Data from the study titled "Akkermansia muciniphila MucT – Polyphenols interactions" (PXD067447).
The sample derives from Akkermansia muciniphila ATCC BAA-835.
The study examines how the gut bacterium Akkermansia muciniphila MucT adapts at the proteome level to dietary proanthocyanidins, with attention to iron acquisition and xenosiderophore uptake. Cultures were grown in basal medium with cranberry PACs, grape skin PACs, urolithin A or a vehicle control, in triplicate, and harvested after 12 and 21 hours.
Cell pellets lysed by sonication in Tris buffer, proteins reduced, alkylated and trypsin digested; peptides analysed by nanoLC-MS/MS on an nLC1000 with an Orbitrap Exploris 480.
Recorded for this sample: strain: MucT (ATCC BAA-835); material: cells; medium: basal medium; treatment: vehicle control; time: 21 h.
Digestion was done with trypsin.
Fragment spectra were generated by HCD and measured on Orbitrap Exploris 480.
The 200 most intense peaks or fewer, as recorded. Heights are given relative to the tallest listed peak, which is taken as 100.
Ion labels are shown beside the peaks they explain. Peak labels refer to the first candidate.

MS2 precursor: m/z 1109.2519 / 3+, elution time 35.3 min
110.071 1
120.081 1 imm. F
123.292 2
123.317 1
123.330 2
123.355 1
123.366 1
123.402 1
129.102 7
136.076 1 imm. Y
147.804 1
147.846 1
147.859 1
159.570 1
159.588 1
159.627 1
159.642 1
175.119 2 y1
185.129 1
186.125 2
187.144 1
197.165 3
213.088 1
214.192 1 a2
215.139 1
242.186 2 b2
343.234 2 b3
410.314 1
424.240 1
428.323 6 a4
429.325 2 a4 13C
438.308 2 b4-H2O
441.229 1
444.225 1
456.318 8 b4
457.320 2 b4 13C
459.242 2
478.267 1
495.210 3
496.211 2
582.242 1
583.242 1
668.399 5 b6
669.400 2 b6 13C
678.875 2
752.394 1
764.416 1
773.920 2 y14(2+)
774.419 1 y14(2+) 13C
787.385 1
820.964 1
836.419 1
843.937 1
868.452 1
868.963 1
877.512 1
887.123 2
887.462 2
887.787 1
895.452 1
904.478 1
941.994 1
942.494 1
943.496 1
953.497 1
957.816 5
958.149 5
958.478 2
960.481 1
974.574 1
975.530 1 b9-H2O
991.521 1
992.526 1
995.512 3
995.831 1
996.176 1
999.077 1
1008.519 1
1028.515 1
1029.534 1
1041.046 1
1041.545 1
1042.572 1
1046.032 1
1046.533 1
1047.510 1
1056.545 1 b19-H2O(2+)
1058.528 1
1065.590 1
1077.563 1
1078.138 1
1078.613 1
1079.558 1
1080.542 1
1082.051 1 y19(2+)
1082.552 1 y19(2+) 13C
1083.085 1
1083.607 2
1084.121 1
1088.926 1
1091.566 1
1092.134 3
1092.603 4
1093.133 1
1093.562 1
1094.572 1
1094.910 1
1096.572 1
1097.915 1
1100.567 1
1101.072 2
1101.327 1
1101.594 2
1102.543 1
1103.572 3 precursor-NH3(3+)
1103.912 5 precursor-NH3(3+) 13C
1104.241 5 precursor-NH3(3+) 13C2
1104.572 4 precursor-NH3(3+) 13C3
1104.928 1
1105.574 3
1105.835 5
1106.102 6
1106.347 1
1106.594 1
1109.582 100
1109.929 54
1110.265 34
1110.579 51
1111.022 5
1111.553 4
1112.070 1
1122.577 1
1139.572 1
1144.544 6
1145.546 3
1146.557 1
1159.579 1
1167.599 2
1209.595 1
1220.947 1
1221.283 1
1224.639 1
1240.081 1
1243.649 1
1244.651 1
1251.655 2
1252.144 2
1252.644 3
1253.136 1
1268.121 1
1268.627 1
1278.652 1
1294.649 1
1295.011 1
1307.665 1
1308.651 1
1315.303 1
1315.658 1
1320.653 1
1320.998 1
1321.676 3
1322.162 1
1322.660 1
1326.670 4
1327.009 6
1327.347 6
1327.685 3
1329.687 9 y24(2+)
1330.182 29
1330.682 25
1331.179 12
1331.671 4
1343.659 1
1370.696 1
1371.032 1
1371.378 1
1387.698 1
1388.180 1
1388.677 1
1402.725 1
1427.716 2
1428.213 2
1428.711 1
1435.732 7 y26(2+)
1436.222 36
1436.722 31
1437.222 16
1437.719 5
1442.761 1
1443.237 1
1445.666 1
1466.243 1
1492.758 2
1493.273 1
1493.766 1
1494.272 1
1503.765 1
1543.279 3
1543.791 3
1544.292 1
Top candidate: KITIPDPNNIGPMTTWPPRKPGAIYMGGFR (prob. 0.90)
Modifications: none; Formula: C152H237N41O39S2; Explained intensity: 11%; Backbone bonds with an ion: 7 of 29; Source protein: Glycosyl hydrolase family 109 protein 1 (Amuc_0017, B2UL75); Protein's organism: Akkermansia muciniphila; Neutral mass: 3324.734 Da